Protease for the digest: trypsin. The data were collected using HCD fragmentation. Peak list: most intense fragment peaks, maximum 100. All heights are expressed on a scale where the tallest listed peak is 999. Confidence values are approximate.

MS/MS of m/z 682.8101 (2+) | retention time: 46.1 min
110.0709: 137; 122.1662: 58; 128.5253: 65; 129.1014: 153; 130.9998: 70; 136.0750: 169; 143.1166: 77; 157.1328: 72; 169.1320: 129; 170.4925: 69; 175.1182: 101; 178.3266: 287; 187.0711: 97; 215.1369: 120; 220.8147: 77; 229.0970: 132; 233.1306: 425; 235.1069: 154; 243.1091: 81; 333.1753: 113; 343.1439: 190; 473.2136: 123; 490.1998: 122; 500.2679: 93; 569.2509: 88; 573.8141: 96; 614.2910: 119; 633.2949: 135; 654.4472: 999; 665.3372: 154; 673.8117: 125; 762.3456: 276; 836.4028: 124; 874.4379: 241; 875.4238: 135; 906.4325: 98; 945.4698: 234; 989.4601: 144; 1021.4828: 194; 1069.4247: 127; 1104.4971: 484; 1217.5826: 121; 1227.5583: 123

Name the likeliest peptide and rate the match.
M(ox)IDNLEWNGEK
P(correct): 99%

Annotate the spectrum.
mz,ion
129.1014,y1-H2O
233.1306,a2
333.1753,y3
490.1998,b4
633.2949,y5
673.8117,p-H2O++
762.3456,y6
875.4238,y7
989.4601,y8
1104.4971,y9
1217.5826,y10